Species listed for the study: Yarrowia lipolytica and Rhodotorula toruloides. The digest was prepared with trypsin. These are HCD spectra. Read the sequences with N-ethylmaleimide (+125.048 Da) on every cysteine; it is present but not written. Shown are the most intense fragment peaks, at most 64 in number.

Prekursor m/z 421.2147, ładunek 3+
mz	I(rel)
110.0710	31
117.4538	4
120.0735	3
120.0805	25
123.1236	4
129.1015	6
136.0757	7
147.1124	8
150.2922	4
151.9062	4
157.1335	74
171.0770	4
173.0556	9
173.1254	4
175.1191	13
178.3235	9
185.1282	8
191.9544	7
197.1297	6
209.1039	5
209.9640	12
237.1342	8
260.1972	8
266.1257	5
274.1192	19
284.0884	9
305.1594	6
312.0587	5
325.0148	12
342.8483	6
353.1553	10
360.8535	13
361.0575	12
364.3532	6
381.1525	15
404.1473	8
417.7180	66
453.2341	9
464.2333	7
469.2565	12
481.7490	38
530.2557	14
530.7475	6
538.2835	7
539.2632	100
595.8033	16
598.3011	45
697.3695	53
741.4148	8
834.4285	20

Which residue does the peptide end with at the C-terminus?
Arginine, R.

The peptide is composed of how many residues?
11 residues long.

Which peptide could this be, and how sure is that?
ALDGAHVEFFR [secure, 99%]

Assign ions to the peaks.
[(110.0710, "imm(H)"), (120.0805, "imm(F)"), (157.1335, "a2"), (173.0556, "DG internal"), (175.1191, "y1"), (185.1282, "b2"), (209.1039, "AH internal"), (237.1342, "HV internal"), (266.1257, "GAH internal"), (305.1594, "y2-NH3"), (381.1525, "DGAH internal"), (417.7180, "y6++"), (453.2341, "y7++"), (469.2565, "y3"), (481.7490, "y8++"), (530.2557, "y9-H2O++"), (530.7475, "y9-NH3++"), (539.2632, "y9++"), (595.8033, "y10++"), (598.3011, "y4"), (697.3695, "y5"), (834.4285, "y6")]

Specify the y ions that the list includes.
y1, y3, y4, y5, y6, y7, y8, y9 and y10.

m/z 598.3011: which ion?
What appears at m/z 598.3011 is y4, namely the last 4 residues (EFFR), charge 1+.

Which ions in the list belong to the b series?
b2.